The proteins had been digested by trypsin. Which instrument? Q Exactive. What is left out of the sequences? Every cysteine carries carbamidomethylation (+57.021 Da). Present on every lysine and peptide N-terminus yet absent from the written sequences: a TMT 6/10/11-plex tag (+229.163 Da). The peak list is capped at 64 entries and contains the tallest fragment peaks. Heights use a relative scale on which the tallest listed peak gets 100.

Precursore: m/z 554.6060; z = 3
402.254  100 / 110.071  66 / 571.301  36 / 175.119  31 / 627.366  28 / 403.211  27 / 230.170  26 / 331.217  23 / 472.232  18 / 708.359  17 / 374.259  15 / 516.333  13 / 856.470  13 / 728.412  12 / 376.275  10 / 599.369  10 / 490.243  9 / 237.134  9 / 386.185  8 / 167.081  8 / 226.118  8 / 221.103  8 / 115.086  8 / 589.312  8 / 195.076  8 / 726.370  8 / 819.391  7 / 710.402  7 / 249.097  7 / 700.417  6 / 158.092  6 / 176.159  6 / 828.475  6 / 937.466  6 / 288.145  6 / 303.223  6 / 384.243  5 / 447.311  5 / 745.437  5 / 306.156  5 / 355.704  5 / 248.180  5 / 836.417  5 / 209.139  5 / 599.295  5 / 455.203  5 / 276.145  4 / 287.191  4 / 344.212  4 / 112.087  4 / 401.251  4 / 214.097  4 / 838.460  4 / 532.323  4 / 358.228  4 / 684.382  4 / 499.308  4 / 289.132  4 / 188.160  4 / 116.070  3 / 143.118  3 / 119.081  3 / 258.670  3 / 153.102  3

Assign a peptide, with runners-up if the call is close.
1. TAPQTQHVS(ph)PMR, probability 0.99

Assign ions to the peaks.
- 175.119: y1
- 306.156: y2
- 403.211: y3
- 331.217: b1
- 402.254: b2
- 499.308: b3
- 627.366: b4
- 728.412: b5
- 856.470: b6
- 158.092: y1-NH3
- 289.132: y2-NH3
- 386.185: y3-NH3
- 472.232: y4-H3PO4
- 571.301: y5-H3PO4
- 708.359: y6-H3PO4
- 836.417: y7-H3PO4
- 937.466: y8-H3PO4
- 384.243: b2-H2O
- 710.402: b5-H2O
- 838.460: b6-H2O
- 303.223: a1
- 374.259: a2
- 599.369: a4
- 700.417: a5
- 828.475: a6
- 209.139: internal HV-CO
- 226.118: internal PQ
- 237.134: internal HV
- 110.071: H immonium
- 112.087: R-NH3 immonium
- 230.170: whole tag

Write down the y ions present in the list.
y1, y2 and y3.

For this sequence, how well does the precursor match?
The calculated m/z comes out at 554.6059, for an error of +0.1 ppm.